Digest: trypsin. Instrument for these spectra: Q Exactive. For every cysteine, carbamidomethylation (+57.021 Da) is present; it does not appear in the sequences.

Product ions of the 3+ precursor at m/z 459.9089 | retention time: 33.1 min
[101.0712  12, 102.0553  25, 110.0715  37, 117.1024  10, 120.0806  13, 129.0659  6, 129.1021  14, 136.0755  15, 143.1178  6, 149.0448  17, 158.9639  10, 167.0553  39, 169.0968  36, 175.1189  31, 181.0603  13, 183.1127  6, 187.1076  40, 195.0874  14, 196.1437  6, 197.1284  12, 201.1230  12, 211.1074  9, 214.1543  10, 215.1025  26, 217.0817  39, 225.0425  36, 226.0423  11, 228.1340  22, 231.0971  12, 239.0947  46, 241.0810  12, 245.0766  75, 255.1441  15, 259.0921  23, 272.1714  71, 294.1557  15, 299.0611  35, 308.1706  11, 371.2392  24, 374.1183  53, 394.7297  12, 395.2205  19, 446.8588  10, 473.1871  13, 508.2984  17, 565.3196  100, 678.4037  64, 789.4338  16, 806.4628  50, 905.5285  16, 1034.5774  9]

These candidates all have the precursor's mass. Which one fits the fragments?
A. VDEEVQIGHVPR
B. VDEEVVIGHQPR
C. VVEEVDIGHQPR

Pick A, VDEEVQIGHVPR.

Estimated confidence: 99%
Fragment assignments: y5 (565.3196); int. DE (245.0766); y2 (272.1714); y6 (678.4037); int. DEE (374.1183); y7 (806.4628); a2 (187.1076); int. DE-28 (217.0817); immonium H (110.0715); y1 (175.1189); b2 (215.1025); immonium E (102.0553); y3 (371.2392); int. EE (259.0921); int. VQ (228.1340); y7-17^2+ (395.2205); y4 (508.2984); y8 (905.5285); y7-17 (789.4338); y2-17 (255.1441); int. GHV (294.1557); int. GH (195.0874); b4 (473.1871); immonium Q (101.0712); int. EE-18 (241.0810); int. EE-28 (231.0971); int. VP (197.1284); int. IGH (308.1706); y9 (1034.5774)